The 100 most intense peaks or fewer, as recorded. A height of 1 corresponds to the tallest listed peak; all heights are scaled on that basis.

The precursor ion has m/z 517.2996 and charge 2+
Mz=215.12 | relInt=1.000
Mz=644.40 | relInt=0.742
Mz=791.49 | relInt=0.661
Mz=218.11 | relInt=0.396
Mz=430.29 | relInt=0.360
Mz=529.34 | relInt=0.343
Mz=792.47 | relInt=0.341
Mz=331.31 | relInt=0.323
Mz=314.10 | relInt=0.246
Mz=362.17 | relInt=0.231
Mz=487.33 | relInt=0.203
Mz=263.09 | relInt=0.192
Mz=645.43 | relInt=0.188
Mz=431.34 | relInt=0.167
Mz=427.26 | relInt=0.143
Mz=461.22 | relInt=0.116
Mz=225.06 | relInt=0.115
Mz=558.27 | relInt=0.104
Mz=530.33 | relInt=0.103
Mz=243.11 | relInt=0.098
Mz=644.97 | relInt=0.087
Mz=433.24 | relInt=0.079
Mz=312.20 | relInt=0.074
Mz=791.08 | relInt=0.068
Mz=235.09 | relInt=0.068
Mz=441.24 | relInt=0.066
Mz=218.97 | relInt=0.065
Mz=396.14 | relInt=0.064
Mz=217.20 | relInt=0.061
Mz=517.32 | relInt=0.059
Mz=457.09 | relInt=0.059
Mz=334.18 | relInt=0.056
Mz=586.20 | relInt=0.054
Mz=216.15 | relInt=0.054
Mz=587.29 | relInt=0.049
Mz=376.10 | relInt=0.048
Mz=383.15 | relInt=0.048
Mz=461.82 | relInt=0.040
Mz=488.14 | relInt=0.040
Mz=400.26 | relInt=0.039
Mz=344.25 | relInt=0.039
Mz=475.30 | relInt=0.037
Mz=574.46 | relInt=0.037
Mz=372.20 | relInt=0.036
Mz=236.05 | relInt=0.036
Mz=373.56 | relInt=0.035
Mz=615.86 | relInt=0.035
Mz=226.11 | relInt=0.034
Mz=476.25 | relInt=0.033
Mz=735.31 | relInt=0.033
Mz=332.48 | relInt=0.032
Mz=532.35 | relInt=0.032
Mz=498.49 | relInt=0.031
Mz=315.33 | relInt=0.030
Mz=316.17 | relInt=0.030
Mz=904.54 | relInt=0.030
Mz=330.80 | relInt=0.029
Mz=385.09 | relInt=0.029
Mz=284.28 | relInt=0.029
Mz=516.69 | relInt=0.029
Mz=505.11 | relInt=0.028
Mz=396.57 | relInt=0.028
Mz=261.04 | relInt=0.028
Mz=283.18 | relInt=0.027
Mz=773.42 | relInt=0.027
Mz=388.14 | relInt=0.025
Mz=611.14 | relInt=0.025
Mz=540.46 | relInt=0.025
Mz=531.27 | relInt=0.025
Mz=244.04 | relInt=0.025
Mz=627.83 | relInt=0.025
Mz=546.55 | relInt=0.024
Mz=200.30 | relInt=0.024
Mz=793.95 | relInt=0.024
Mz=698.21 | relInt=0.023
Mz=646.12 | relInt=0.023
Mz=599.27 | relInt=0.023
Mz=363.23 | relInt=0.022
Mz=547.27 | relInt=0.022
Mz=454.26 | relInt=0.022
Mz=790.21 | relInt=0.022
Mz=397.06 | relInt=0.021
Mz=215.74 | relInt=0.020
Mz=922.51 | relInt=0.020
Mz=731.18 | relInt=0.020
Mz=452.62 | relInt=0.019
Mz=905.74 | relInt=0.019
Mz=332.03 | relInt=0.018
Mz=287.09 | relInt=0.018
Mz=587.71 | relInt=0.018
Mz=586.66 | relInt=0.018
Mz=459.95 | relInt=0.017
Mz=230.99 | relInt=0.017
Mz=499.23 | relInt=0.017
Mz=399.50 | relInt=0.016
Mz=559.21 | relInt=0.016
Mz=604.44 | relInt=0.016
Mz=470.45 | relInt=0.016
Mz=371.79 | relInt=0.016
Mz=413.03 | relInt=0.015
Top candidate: ELFDVVIAK
Estimated probability: 99%
Next best: nothing close
PTMs: none
Precursor error: -0.9 ppm
Bond coverage: 7 of 8
Order not fixed by the main ion series: A8-K9
Matched peaks: 215.12 a2 | 218.11 y2 | 225.06 b2-H2O | 243.11 b2 | 331.31 y3 | 362.17 a3 | 372.20 b3-H2O | 430.29 y4 | 487.33 b4-H2O | 488.14 b4-H2O 13C | 529.34 y5 | 530.33 y5 13C | 644.40 y6 | 773.42 y7-H2O | 791.49 y7 | 792.47 y7 13C | 904.54 y8

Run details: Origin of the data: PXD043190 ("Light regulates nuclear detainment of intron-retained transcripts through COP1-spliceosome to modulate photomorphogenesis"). This sample is of Arabidopsis thaliana origin. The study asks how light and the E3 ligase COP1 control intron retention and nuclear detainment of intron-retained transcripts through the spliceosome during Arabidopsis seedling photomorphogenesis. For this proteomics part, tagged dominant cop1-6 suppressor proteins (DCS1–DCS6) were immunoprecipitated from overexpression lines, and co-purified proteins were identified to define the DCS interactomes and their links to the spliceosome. Sample conditions: genotype: DCS6 overexpression (YFP tag); treatment: immunoprecipitation bait DCS6 (YFP tag). The peptides come from proteins digested with trypsin. MS2 spectra: HCD, acquired on Orbitrap Fusion. Expect fragment mass errors of up to 0.5 m/z.